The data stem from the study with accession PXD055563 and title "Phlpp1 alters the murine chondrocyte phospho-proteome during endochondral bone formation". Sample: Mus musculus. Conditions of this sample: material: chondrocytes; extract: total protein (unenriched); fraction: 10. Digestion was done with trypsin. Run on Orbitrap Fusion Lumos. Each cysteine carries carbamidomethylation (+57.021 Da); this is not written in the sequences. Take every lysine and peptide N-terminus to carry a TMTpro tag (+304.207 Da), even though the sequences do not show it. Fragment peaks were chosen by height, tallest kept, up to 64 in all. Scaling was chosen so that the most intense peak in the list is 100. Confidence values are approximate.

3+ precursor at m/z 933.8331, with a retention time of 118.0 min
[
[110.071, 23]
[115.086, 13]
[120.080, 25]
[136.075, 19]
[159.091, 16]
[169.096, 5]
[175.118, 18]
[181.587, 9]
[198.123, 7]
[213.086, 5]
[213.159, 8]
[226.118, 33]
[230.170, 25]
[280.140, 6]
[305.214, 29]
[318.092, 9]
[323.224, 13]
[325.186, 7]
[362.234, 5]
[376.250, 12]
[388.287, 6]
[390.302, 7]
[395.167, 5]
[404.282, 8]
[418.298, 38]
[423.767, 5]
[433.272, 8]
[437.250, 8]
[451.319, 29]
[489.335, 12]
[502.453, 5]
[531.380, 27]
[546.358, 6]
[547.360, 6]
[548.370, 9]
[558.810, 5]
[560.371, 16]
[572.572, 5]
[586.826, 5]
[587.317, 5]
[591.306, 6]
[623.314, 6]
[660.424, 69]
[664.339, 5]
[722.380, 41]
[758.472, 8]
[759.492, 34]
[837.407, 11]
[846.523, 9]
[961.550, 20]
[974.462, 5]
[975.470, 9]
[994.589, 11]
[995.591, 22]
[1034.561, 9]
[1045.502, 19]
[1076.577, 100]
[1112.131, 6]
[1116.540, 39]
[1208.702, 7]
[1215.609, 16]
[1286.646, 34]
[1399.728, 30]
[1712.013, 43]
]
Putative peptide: LLEVSDDPQVLAVAAHDVGEYVR, probability 99%
Modified residues: only the fixed ones | Chemical formula: C118[13C]7H200N30[15N]2O40 | Bonds covered: 18 of 22 | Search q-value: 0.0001 | Source protein: V-type proton ATPase subunit H (Atp6v1h, Q8BVE3) | Taxon: Mus musculus | Precursor neutral mass: 2798.477 Da | Order taken from the database: P8-V10, G19-E20, Y21-V22
Matched peaks: y1 (175.118), y3 (437.250), y5 (623.314), y6 (722.380), y7 (837.407), y8 (974.462), y9 (1045.502), y10 (1116.540), y11 (1215.609), y12 (1286.646), y13 (1399.728), b1 (418.298), b2 (531.380), b3 (660.424), b4 (759.492), b5 (846.523), b6 (961.550), b7 (1076.577), a1 (390.302), int PQ-CO (198.123), int DP (213.086), int VL (213.159), int PQ (226.118), int AAH (280.140), int SDD (318.092), int PQV (325.186), int AAHD (395.167), H immonium (110.071), Y immonium (136.075), intact tag (305.214)